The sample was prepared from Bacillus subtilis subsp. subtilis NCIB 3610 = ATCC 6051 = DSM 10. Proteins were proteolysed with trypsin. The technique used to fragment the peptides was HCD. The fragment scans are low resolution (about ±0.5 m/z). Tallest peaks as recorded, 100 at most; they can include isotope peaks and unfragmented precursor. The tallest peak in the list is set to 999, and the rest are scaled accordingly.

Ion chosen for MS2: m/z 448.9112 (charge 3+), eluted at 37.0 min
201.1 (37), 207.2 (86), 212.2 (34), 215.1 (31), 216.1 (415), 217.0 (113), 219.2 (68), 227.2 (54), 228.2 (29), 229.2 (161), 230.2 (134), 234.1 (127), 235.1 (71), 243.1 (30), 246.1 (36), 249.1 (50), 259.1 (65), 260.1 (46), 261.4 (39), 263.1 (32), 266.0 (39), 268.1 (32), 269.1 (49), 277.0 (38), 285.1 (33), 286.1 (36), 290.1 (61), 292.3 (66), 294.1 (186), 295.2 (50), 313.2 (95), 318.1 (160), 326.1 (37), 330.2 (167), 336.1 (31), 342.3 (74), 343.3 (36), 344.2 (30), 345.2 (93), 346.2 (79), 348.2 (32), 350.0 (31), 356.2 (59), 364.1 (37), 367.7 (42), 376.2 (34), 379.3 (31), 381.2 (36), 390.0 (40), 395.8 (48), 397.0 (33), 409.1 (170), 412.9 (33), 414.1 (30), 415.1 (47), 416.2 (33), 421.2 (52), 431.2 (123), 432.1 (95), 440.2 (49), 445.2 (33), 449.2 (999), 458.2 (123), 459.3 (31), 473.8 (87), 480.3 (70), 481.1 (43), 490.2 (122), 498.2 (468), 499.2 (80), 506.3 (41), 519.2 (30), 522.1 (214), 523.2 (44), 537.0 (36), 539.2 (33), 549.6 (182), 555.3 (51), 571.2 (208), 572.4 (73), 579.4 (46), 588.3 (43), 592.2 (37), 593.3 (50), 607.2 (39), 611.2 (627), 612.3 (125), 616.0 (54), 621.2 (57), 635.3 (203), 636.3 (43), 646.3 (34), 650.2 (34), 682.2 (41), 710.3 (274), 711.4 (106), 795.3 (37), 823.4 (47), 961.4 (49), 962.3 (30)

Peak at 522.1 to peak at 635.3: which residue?
Delta = 113.2; match: leucine or isoleucine (L/I) (residue mass 113.1).

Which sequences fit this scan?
{"ERPDLVLLDM[Oxidation]K": "confident"}

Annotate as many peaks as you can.
b5 (611.2); b4 (498.2); b6 (710.3); y4 (522.1); y5 (635.3); y2 (294.1); y3 (409.1); y5++ (318.1); b5 iso1 (612.3); b6 iso1 (711.4); b4 iso1 (499.2); b4-H2O (480.3); b6++ (356.2); b5-H2O (593.3); b7 (823.4); y4 iso1 (523.2); y5 iso1 (636.3); y6++ (367.7); y2-NH3 (277.0); b2 (286.1); b2-H2O (268.1)

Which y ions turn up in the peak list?
y2, y3, y4, y5 and y6.

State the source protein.
Sporulation initiation phosphotransferase F (spo0F, P06628), residues 46 to 56.